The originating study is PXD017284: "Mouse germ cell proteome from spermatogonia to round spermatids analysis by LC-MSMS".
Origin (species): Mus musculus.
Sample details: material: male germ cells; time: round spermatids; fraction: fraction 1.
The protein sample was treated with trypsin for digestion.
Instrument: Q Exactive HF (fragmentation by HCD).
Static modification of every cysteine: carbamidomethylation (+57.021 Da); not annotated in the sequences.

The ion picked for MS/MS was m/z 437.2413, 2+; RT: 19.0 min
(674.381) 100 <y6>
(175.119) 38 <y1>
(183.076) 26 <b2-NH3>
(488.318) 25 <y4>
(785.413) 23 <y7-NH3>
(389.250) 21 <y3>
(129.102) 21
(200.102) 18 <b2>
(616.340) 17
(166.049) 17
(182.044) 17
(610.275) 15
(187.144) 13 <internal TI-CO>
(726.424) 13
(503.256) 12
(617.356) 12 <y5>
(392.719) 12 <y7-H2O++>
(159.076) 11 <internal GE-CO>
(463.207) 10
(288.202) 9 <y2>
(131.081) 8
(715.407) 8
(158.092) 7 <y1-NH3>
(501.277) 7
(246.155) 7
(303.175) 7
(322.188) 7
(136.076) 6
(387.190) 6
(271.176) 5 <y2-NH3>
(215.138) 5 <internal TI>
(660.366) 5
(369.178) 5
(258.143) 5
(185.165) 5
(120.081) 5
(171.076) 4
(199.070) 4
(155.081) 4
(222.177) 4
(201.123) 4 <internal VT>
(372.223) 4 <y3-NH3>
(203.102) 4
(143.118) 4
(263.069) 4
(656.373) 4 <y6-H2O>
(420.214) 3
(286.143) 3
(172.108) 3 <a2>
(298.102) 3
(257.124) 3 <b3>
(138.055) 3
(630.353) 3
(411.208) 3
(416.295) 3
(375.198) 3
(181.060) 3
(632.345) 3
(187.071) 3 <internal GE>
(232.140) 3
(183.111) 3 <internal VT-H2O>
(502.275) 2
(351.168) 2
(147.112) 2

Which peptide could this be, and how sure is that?
AQGEVTIR
Estimated confidence: 0.99

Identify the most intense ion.
m/z 674.381 is labelled y6, which refers to the last 6 residues (GEVTIR), charge 1+.

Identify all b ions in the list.
b2 and b3.

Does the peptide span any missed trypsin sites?
Zero missed sites.

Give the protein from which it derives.
Cytoplasmic dynein 2 heavy chain 1 (Dync2h1, Q45VK7), residues 1254 to 1261.